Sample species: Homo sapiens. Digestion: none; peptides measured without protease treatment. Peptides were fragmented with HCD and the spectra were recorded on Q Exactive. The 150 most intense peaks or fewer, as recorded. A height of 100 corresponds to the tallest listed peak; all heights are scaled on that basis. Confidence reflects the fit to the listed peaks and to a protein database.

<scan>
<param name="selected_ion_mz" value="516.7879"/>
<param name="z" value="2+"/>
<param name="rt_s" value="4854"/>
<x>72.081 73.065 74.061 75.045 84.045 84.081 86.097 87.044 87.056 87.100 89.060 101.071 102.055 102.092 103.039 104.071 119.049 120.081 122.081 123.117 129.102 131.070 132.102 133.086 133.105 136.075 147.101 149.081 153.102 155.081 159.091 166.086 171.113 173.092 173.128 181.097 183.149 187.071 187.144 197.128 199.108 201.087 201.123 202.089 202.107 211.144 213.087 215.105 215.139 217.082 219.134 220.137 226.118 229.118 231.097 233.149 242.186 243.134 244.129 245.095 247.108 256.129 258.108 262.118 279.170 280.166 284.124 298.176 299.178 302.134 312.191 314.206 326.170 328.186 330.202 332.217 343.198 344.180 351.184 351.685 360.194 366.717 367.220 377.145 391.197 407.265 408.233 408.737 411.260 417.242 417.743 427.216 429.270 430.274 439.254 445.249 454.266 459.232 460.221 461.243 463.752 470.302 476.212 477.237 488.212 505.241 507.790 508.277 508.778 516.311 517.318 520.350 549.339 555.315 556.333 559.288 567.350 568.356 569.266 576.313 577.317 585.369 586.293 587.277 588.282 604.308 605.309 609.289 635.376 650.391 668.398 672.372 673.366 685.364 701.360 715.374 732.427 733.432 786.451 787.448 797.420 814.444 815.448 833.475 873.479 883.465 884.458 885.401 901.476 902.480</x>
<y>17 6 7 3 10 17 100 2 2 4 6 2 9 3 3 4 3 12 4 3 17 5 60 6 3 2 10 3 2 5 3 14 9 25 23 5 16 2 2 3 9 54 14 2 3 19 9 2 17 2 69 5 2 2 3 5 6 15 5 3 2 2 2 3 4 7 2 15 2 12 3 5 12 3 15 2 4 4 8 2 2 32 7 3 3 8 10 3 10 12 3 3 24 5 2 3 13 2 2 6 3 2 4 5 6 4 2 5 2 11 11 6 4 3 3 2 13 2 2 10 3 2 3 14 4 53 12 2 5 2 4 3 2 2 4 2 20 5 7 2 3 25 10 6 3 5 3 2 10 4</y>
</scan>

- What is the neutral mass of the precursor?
  1031.561 Da = 2 × (m/z − 1.00728).

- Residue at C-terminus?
  Leucine or isoleucine, symbol L/I.

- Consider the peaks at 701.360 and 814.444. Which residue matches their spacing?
  For a gap of 113.084, the match is leucine or isoleucine (L/I), with residue mass 113.084.

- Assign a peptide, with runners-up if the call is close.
  - KDFNVPLSI [firm, 99%]

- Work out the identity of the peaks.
  86.097 is imm. L/I, 219.134 is y2, 132.102 is y1, 604.308 is b5, 814.444 is b7, 429.270 is y4, 211.144 is PL internal, 72.081 is imm. V, 84.081 is imm. K-NH3, 183.149 is PL-CO internal, 298.176 is PLS internal, 587.277 is b5-NH3, 201.123 is y2-H2O, 605.309 is b5 iso1, 120.081 is imm. F, 411.260 is y4-H2O, 576.313 is a5, 901.476 is b8, 815.448 is b7 iso1, 351.184 is b6²⁺, 786.451 is a7, 280.166 is PLS-H2O internal, 488.212 is b4-NH3, 244.129 is b2, 508.277 is precursor-NH3²⁺, 220.137 is y2 iso1, 314.206 is y3-H2O, 883.465 is b8-H2O, 430.274 is y4 iso1, 87.100 is imm. L/I iso1, 902.480 is b8 iso1, 505.241 is b4, 588.282 is b5-NH3 iso1, 701.360 is b6, 476.212 is DFNV internal, 797.420 is b7-NH3, 377.145 is DFN internal, 586.293 is b5-H2O, 391.197 is b3, 133.105 is y1 iso1, 262.118 is FN internal, 577.317 is a5 iso1, 197.128 is VP internal, 873.479 is a8, 351.685 is b6²⁺ iso1, 508.778 is precursor-NH3²⁺ iso1, 787.448 is a7 iso1, 299.178 is PLS internal iso1, 87.056 is imm. N, 332.217 is y3, 673.366 is a6, 226.118 is b2-H2O

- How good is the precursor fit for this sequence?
  With a calculated m/z of 516.7898, the error comes to -3.8 ppm.

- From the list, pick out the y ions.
  y1, y2, y3 and y4.

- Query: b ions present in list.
  b2, b3, b4, b5, b6, b7 and b8.